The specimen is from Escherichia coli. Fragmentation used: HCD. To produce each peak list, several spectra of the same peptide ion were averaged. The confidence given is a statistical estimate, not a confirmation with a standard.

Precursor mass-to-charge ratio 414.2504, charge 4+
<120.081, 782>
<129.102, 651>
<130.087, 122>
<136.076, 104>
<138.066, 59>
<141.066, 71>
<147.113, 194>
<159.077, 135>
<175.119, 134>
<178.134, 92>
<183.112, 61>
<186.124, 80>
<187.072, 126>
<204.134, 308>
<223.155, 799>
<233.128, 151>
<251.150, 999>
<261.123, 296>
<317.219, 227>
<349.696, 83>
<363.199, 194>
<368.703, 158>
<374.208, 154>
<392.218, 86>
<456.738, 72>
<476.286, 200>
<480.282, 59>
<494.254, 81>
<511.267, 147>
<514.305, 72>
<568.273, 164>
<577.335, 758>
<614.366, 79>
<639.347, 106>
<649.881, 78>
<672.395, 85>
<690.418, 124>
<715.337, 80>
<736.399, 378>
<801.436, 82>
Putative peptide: LNKAHLLKPYLTSR
Estimated probability: 99%
Formula: C76H128N22O19
Matched intensity: 17%
Species: Escherichia coli
Residues the ladder does not order: N2-K3, H5-K8, T12-S13
Annotation: 175.12 = y1, 363.20 = y3, 476.29 = y4, 639.35 = y5, 736.40 = y6, 368.70 = y6(2+), 614.37 = y10(2+), 649.88 = y11(2+), 514.31 = y13(3+), 136.08 = Imm-Y